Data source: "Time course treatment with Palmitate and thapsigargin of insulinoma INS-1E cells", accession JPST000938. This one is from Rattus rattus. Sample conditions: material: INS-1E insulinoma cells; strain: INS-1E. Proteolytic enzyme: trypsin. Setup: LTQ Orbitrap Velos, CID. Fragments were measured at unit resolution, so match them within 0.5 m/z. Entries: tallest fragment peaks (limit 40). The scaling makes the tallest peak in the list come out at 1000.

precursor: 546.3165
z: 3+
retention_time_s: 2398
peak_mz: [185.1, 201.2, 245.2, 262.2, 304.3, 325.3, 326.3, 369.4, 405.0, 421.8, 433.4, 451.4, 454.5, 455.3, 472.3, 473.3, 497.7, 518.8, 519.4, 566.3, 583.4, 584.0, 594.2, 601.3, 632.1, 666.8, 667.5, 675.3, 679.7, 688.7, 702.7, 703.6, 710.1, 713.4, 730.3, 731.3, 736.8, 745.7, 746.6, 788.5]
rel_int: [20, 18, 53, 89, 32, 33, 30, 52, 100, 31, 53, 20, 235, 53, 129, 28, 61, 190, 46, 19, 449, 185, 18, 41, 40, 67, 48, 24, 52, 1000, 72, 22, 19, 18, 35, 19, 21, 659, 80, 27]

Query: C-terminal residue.
Glutamate, i.e. E.

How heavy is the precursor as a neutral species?
Computed: 1635.928 Da. Method: (m/z − 1.00728) × 3.

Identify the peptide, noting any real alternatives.
  (+304.21)-K(+304.21)AVEEPLNE: 0.99

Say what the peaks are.
y2 262.2, y4 472.3, y5 601.3, y6 730.3, b1++ 369.4, b2++ 405.0, b3++ 454.5, b4++ 518.8, b5++ 583.4, b6++ 632.1, b7++ 688.7, b8++ 745.7, y2-NH3 245.2, y4 13C 473.3, y6 13C 731.3

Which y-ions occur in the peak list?
y2, y4, y5 and y6.

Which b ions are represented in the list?
b1, b2, b3, b4, b5, b6, b7 and b8.